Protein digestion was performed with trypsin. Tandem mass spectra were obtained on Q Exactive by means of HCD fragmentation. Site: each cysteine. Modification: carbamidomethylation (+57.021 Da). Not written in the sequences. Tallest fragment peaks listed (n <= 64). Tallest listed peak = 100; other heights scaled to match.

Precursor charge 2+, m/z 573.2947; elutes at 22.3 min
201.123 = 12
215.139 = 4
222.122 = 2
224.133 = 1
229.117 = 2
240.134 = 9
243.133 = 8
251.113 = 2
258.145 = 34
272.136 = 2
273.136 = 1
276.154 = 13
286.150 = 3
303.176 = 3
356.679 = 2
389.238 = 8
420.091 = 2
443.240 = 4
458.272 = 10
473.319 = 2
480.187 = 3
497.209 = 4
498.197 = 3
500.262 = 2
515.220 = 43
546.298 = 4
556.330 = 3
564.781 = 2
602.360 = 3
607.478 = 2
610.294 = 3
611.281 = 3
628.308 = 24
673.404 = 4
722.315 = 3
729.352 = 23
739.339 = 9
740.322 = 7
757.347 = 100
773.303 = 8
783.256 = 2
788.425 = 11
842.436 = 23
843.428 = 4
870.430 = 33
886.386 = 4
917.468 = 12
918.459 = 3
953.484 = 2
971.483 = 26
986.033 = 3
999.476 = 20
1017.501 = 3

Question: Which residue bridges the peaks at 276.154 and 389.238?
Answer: With a residue mass of 113.084, leucine or isoleucine (L/I) matches the gap of 113.084.

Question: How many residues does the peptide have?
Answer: The peptide is 9 residues long.

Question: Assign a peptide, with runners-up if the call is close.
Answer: ERNDLELEK, 0.99

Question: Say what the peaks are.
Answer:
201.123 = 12 int DL-CO
215.139 = 4 int LE-CO
222.122 = 2 ?
224.133 = 1 ?
229.117 = 2 int DL
240.134 = 9 ?
243.133 = 8 int LE
251.113 = 2 ?
258.145 = 34 y2-H2O
272.136 = 2 ?
273.136 = 1 ?
276.154 = 13 y2
286.150 = 3 b2
303.176 = 3 ?
356.679 = 2 ?
389.238 = 8 y3
420.091 = 2 ?
443.240 = 4 ?
458.272 = 10 ?
473.319 = 2 ?
480.187 = 3 ?
497.209 = 4 b4-H2O
498.197 = 3 b4-NH3
500.262 = 2 ?
515.220 = 43 b4
546.298 = 4 ?
556.330 = 3 ?
564.781 = 2 p-NH3^2
602.360 = 3 ?
607.478 = 2 ?
610.294 = 3 b5-H2O
611.281 = 3 b5-NH3
628.308 = 24 b5
673.404 = 4 ?
722.315 = 3 ?
729.352 = 23 a6
739.339 = 9 b6-H2O
740.322 = 7 b6-NH3
757.347 = 100 b6
773.303 = 8 ?
783.256 = 2 ?
788.425 = 11 ?
842.436 = 23 a7
843.428 = 4 ?
870.430 = 33 b7
886.386 = 4 ?
917.468 = 12 ?
918.459 = 3 ?
953.484 = 2 ?
971.483 = 26 a8
986.033 = 3 ?
999.476 = 20 b8
1017.501 = 3 ?

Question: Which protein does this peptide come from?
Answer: Dynein heavy chain (LMXM_28_0610, E9AZM2), residues 3312 to 3320.

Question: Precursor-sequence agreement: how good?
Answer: Theoretical m/z 573.2935; mass error +2.1 ppm.